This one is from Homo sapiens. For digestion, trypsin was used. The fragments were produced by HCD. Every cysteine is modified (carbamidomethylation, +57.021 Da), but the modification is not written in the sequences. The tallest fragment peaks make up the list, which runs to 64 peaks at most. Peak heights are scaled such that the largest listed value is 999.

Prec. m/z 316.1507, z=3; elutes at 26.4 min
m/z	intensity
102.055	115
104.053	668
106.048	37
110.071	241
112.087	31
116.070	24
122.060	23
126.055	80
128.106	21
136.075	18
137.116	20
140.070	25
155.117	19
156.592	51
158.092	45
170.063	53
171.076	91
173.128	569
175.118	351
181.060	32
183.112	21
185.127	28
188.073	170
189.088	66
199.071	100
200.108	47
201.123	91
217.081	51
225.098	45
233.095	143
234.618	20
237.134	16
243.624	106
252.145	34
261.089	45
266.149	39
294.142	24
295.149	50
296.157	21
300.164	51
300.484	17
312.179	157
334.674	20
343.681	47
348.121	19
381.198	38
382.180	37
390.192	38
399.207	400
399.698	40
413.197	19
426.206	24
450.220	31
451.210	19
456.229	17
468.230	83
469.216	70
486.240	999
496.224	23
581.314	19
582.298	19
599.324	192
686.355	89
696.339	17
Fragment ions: 102.055 -> Imm-E, 104.053 -> Imm-M, 110.071 -> Imm-H, 112.087 -> Imm-R-NH3, 156.592 -> y2++, 158.092 -> y1-NH3, 173.128 -> SL-CO internal, 175.118 -> y1, 183.112 -> SL-H2O internal, 189.088 -> ES-CO internal, 199.071 -> ES-H2O internal, 200.108 -> y3++, 201.123 -> SL internal, 217.081 -> ES internal, 225.098 -> SH internal, 233.095 -> a2, 234.618 -> y4-H2O++, 243.624 -> y4++, 261.089 -> b2, 295.149 -> y2-NH3, 300.164 -> y5++, 312.179 -> y2, 334.674 -> y6-H2O++, 343.681 -> y6++, 348.121 -> b3, 381.198 -> y3-H2O, 382.180 -> y3-NH3, 399.207 -> y3, 468.230 -> y4-H2O, 469.216 -> y4-NH3, 486.240 -> y4, 581.314 -> y5-H2O, 582.298 -> y5-NH3, 599.324 -> y5, 686.355 -> y6
ID: MESLSSHR
Posterior probability: 99%
Mods: none
Formula: C37H63N13O14S
Error: -3.7 ppm
Share of listed intensity explained: 83%
Bonds covered: 6 of 7
Protein match: TP53-binding protein 1 (TP53BP1, Q12888)
Residues: 528-535